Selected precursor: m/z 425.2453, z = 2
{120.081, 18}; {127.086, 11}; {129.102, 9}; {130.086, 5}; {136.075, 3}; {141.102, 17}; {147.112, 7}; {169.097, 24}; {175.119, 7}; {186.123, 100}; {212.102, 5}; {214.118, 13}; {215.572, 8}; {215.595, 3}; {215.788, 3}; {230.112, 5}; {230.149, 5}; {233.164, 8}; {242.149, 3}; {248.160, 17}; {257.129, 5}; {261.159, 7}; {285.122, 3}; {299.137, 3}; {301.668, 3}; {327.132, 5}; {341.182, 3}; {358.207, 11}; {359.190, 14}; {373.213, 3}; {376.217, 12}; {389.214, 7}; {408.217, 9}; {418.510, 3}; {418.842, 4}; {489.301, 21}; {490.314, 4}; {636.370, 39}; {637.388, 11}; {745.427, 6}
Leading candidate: NVFLQTK
Confidence: confident
PTMs: none; Calculated mass: 848.4756 Da; Error: +0.5 ppm; Bond coverage: 5 of 6; From protein: Mucin-2 (Fcgbpl1, E9PVG8); Position in protein: 2127-2133; Organism: Mus musculus
Interpreted peaks: 120.08: immonium F, 129.10: y1-H2O, 130.09: y1-NH3, 147.11: y1, 186.12: a2, 212.10: internal-QT-H2O, 214.12: b2, 230.11: internal-QT, 230.15: y2-H2O, 233.16: internal-FL-CO, 242.15: internal-LQ, 248.16: y2, 261.16: internal-FL, 358.21: y3-H2O, 359.19: y3-NH3, 376.22: y3, 389.21: internal-FLQ, 489.30: y4, 636.37: y5

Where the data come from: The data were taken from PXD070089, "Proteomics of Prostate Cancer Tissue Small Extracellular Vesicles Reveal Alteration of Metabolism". Sample origin: Mus musculus. The sample: material: prostate tissue small extracellular vesicles; extract: ultracentrifugation with iodixanol density cushion. Enzymatic digestion was performed using trypsin. Recorded with HCD fragmentation (instrument: Q Exactive HF).